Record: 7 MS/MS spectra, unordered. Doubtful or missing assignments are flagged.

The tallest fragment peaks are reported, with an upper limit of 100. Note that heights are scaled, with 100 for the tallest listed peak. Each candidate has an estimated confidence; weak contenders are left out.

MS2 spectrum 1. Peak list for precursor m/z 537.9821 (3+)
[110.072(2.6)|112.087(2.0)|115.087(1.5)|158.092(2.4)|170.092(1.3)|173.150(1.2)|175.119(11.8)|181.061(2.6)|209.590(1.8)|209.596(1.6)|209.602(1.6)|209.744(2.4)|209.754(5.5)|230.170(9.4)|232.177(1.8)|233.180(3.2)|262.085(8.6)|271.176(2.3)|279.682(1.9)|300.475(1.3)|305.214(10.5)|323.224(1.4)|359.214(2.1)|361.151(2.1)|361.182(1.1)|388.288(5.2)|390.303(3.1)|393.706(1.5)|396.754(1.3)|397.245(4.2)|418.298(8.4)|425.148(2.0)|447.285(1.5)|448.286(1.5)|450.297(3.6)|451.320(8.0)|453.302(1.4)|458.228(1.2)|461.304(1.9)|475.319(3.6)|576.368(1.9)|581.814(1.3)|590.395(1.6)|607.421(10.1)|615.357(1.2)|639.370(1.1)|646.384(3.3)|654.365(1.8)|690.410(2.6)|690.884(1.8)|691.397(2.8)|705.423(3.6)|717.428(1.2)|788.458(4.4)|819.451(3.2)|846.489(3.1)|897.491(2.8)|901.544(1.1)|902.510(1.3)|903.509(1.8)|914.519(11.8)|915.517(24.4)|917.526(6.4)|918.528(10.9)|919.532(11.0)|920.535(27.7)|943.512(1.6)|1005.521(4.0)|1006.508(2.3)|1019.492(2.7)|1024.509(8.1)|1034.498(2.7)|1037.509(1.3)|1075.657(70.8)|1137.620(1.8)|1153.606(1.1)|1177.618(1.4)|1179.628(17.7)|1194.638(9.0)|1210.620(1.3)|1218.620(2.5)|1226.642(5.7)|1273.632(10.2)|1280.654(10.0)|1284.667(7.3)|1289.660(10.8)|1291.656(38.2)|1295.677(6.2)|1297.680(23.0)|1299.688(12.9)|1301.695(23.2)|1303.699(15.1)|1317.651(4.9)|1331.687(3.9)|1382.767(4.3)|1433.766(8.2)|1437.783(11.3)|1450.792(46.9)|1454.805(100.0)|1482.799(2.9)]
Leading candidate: [TMTpro]-LGTNEAN[Deamidated]RK[TMTpro] - good
Explained intensity: 11% | Cleavages seen: 7 of 8 | Measured neutral mass: 1610.924 Da
Ions assigned: tag ion at 305.214 | y2 at 607.421 | y8 at 1194.638 | b1 at 418.298 | y1 at 451.320 | y4^2+ at 397.245 | b7 at 1005.521 | b2 at 475.319 | y3-17 at 705.423 | b5 at 819.451 | a1 at 390.303 | b4 at 690.410 | imm R-17 at 112.087 | b3 at 576.368 | y7 at 1137.620 | y2-17 at 590.395 | y8-17 at 1177.618

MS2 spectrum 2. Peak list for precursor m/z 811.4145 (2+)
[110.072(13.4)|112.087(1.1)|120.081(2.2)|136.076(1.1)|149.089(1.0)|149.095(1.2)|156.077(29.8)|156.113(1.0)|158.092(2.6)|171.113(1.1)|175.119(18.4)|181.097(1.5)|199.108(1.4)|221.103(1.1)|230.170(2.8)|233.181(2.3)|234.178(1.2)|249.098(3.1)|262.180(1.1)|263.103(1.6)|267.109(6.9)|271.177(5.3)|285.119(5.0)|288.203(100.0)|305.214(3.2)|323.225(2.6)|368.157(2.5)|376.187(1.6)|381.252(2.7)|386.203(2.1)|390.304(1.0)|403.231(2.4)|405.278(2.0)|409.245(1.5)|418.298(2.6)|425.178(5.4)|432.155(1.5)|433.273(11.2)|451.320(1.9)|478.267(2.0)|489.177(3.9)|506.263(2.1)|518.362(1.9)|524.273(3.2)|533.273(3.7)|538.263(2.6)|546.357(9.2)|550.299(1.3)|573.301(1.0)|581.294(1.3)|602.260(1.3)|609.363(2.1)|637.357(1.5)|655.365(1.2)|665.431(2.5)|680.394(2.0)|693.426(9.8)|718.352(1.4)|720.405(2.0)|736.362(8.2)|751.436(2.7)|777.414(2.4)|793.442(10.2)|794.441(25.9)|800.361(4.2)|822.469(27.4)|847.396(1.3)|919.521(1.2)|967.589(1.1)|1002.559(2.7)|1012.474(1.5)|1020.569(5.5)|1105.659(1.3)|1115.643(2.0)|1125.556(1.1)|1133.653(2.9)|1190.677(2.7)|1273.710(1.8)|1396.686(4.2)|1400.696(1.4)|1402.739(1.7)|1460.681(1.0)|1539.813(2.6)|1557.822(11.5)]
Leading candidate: [TMTpro]-QIFEPTLGM[Oxidation]EH - firm
Explained intensity: 41% | Cleavages seen: 10 of 10 | Measured neutral mass: 1620.814 Da
Ions assigned: y1 at 156.077 | b4 at 822.469 | imm H at 110.072 | b1 at 433.273 | b3 at 693.426 | b2 at 546.357 | y7-64 at 736.362 | y2-18 at 267.109 | b6 at 1020.569 | y4-64 at 425.178 | y2 at 285.119 | y7 at 800.361 | y4 at 489.177 | tag ion at 305.214 | b7 at 1133.653 | b6-18 at 1002.559 | b8 at 1190.677 | y5-64 at 538.263 | a3 at 665.431 | y3-64 at 368.157 | imm F at 120.081 | a1 at 405.278 | b7-18 at 1115.643 | a2 at 518.362 | b9-64 at 1273.710 | y3 at 432.155 | y9-64 at 1012.474 | y5 at 602.260 | a7 at 1105.659 | b5 at 919.521 | y10-64 at 1125.556

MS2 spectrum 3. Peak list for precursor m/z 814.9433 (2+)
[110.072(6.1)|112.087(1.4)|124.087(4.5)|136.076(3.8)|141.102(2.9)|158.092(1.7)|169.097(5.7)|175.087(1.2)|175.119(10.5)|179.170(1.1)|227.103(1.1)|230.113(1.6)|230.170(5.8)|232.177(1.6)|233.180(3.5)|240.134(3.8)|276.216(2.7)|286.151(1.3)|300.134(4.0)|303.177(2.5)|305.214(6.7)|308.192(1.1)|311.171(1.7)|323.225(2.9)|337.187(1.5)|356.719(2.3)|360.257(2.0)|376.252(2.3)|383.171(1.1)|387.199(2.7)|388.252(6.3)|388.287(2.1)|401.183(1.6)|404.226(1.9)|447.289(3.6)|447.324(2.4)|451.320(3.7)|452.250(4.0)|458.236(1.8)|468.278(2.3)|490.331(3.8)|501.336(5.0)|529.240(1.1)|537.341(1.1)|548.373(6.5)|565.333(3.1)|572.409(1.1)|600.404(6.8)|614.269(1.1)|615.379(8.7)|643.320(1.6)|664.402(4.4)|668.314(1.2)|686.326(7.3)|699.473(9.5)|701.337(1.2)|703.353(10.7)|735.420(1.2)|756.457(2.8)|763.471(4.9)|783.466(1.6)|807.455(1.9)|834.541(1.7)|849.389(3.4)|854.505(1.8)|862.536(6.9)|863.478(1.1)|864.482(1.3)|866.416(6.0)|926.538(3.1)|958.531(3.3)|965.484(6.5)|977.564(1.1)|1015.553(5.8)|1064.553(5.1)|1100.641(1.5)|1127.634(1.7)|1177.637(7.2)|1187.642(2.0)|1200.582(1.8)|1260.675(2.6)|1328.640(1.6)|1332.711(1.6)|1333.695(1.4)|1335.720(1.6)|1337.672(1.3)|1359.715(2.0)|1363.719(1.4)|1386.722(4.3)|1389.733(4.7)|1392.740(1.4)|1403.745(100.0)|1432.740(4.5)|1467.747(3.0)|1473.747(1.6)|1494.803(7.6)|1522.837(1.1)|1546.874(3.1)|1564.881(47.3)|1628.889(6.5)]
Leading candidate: [TMTpro]-M[Oxidation]LVVYPW[Oxidation]TQR - tentative; else [TMTpro]-M[Oxidation]LVVYP[Oxidation]WTQR - speculative
The site of the modification is ambiguous.
Measured neutral mass: 1627.872 Da
Ions assigned for the leading candidate: y5 at 703.353 | y1 at 175.119 | b4-64 at 699.473 | y5-17 at 686.326 | y9 at 1177.637 | b5-64 at 862.536 | b3-64 at 600.404 | tag ion at 305.214 | y7 at 965.484 | precursor at 1628.889 | y6 at 866.416 | y8 at 1064.553 | b2-64 at 501.336 | b4 at 763.471 | b3 at 664.402 | b1 at 452.250 | imm Y at 136.076 | y6-17 at 849.389 | b2 at 565.333 | b5 at 926.538 | y3-17 at 387.199 | y2 at 303.177 | y3 at 404.226 | y1-17 at 158.092 | imm R-17 at 112.087 | y2-17 at 286.151 | a2 at 537.341

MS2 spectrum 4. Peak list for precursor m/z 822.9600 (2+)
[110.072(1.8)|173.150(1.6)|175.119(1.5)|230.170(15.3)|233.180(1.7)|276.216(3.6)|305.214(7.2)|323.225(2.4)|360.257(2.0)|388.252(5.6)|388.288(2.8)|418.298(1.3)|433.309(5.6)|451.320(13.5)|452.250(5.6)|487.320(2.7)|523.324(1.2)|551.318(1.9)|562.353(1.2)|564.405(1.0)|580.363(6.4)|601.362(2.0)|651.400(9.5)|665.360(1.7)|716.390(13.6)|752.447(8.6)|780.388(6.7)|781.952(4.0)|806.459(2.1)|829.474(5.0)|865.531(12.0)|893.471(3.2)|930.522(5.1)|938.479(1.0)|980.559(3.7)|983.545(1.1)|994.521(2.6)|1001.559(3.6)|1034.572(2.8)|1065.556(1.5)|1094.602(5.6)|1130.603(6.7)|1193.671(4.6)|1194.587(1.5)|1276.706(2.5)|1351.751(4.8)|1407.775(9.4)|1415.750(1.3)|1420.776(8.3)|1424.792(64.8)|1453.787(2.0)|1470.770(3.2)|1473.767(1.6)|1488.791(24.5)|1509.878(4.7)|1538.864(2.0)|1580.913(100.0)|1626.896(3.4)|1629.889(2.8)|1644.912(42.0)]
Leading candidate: [TMTpro]-M[Oxidation]VNDLTAQ[Deamidated]K[TMTpro] - firm
Explained intensity: 39% | Cleavages seen: 8 of 8 | Measured neutral mass: 1643.905 Da
Ions assigned: precursor at 1644.912 | b4-64 at 716.390 | y1 at 451.320 | y5 at 865.531 | y3 at 651.400 | y4 at 752.447 | tag ion at 305.214 | b8-64 at 1130.603 | b4 at 780.388 | y2 at 580.363 | b1 at 452.250 | y1-18 at 433.309 | y7 at 1094.602 | b6-64 at 930.522 | b5-64 at 829.474 | y8 at 1193.671 | y6 at 980.559 | b7-64 at 1001.559 | b5 at 893.471 | b2-64 at 487.320 | b6 at 994.521 | b3-64 at 601.362 | b2 at 551.318 | b3 at 665.360 | b7 at 1065.556 | y2-18 at 562.353 | a2 at 523.324

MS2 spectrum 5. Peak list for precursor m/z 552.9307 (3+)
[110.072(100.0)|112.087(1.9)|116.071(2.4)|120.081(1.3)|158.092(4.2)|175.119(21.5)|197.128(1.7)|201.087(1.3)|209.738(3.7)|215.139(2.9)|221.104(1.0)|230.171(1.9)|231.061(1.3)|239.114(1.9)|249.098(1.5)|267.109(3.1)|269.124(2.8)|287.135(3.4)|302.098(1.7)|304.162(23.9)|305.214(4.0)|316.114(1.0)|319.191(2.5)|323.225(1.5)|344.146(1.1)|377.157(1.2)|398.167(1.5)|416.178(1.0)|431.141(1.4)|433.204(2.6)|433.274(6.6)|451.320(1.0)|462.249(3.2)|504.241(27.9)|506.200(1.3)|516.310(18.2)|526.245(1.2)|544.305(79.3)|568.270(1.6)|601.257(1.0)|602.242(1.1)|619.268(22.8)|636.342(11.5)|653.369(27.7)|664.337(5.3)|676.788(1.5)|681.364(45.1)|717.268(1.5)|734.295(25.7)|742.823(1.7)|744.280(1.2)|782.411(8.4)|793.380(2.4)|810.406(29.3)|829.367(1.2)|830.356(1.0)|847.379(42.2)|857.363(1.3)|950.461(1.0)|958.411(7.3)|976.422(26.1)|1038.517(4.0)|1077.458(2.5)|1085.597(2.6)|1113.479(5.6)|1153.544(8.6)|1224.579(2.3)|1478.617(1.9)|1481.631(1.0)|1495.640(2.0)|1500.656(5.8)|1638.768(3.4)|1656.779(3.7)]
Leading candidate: [TMTpro]-QQ[Ammonia-loss]HELDDAEER - fair
Measured neutral mass: 1655.770 Da
Ions assigned: imm H at 110.072 | b2 at 544.305 | b3 at 681.364 | y7 at 847.379 | b4 at 810.406 | y4 at 504.241 | a3 at 653.369 | y8 at 976.422 | y6 at 734.295 | y2 at 304.162 | y5 at 619.268 | y1 at 175.119 | a2 at 516.310 | b7 at 1153.544 | a4 at 782.411 | y8-18 at 958.411 | b1 at 433.274 | y9 at 1113.479 | b3-17 at 664.337 | y1-17 at 158.092 | b6 at 1038.517 | tag ion at 305.214 | precursor at 1656.779 | y2-17 at 287.135 | b5^2+ at 462.249 | int(HE) at 267.109 | y3 at 433.204 | b4-17 at 793.380 | b8 at 1224.579 | int(HE-28) at 239.114 | imm R-17 at 112.087 | int(DDA) at 302.098 | b7-18^2+ at 568.270 | y6-17 at 717.268 | int(Q[Ammonia-loss]H) at 249.098 | int(DDAE) at 431.141 | int(AE) at 201.087 | int(DD) at 231.061 | y7-18 at 829.367 | int(LDD) at 344.146 | y5-17 at 602.242 | y3-17 at 416.178 | int(DAE) at 316.114 | y5-18 at 601.257 | y7-17 at 830.356 | int(Q[Ammonia-loss]H-28) at 221.104

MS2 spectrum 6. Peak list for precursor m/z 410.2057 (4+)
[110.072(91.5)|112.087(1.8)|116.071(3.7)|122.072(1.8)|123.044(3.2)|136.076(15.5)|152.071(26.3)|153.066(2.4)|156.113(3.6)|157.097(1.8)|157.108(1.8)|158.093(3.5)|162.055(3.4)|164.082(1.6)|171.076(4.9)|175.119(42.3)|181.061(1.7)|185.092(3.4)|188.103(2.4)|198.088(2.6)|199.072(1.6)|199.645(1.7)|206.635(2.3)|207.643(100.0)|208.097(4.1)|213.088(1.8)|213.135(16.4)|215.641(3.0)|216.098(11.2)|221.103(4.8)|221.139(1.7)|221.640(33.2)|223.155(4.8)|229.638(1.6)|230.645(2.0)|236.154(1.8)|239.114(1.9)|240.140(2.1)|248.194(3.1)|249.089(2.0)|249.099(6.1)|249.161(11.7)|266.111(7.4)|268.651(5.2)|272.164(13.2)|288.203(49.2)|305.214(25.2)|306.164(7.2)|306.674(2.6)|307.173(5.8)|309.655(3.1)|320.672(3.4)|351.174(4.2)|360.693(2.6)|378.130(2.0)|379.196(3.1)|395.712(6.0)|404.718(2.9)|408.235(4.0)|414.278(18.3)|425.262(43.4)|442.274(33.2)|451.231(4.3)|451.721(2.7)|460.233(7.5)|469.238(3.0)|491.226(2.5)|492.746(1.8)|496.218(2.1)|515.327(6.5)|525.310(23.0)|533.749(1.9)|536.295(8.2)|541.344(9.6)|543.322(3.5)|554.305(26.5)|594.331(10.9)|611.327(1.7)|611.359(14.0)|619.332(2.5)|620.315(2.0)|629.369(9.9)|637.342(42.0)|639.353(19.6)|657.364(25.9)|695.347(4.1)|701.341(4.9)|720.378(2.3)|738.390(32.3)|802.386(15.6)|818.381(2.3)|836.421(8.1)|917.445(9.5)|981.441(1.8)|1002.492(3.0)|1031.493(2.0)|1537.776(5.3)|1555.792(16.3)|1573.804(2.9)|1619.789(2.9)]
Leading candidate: [TMTpro]-HTNYTM[Dioxidation]EHIR - good
Explained intensity: 54% | Cleavages seen: 8 of 9 | Measured neutral mass: 1636.794 Da
Ions assigned: imm H at 110.072 | y2 at 288.203 | y3 at 425.262 | y1 at 175.119 | b1^2+ at 221.640 | b1 at 442.274 | y4 at 554.305 | b3 at 657.364 | tag ion at 305.214 | b2-18 at 525.310 | b3-18 at 639.353 | a1 at 414.278 | y3^2+ at 213.135 | imm Y at 136.076 | b2^2+ at 272.164 | int(TN) at 216.098 | a3 at 629.369 | y4-18 at 536.295 | a2 at 515.327 | y4-18^2+ at 268.651 | y3-17 at 408.235 | b2 at 543.322 | y1-17 at 158.093 | b3-17^2+ at 320.672 | int(TN-18) at 198.088 | y7^2+ at 491.226 | int(TN-28) at 188.103 | y6 at 818.381 | b6-18^2+ at 533.749 | y1-18 at 157.108 | y7 at 981.441 | imm R-17 at 112.087

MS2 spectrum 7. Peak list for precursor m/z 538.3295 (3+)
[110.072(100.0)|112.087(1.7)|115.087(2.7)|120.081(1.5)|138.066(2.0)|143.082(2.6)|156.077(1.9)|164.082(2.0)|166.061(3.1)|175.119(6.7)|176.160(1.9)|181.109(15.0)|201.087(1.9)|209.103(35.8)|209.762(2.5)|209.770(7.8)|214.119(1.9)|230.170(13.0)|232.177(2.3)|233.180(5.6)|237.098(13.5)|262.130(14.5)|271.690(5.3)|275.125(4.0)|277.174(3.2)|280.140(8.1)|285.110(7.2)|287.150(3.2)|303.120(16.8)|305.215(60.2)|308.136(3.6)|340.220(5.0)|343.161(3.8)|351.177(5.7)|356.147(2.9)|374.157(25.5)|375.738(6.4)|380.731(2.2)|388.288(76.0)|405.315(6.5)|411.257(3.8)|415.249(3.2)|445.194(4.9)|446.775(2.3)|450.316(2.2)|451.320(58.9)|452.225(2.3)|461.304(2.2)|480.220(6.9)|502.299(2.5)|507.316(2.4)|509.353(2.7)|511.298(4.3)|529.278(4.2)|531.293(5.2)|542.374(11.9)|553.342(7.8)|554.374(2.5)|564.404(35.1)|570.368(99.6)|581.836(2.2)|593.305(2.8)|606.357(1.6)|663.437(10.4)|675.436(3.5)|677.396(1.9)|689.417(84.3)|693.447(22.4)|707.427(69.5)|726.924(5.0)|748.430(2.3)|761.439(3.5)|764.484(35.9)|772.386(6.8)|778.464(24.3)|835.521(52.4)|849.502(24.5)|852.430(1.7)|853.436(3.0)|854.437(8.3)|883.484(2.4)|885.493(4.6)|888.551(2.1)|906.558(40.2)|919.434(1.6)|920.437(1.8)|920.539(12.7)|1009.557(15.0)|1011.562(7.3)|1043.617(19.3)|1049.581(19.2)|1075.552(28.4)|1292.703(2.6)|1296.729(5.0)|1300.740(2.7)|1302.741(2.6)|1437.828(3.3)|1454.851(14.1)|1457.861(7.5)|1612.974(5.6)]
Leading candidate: K[TMTpro]HHAAAEIK[TMTpro] - good
Explained intensity: 68% | Cleavages seen: 7 of 8 | Measured neutral mass: 1611.967 Da
Ions assigned: imm H at 110.072 | b2 at 570.368 | b3-18 at 689.417 | b3 at 707.427 | tag ion at 305.215 | y1 at 451.320 | y5 at 835.521 | y6 at 906.558 | y4 at 764.484 | int(HA) at 209.103 | y2 at 564.404 | b5 at 849.502 | b4 at 778.464 | y3 at 693.447 | y7 at 1043.617 | b7 at 1049.581 | int(HA-28) at 181.109 | b6 at 920.539 | a2 at 542.374 | int(HAA) at 280.140 | b2-17 at 553.342 | a1 at 405.315 | int(HAAA) at 351.177 | precursor at 1612.974 | int(HH) at 275.125 | int(AAAE) at 343.161 | b4-17 at 761.439 | y3-18 at 675.436 | b2-17^2+ at 277.174 | int(AA-28) at 115.087 | int(AA) at 143.082 | b4-18^2+ at 380.731 | b8^2+ at 581.836 | y6-18 at 888.551 | int(AE) at 201.087 | int(AAA) at 214.119

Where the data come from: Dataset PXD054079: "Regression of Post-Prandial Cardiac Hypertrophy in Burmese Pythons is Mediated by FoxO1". Taxon: Python bivittatus. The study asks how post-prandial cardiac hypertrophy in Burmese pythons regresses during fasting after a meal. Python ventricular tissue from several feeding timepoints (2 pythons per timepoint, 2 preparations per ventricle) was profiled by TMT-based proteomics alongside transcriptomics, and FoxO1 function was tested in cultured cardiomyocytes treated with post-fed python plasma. The peptides come from proteins digested with trypsin. Spectra from Q Exactive HF-X. The peak lists were processed by MaxQuant, which moves fragments of known charge to their 1+ m/z.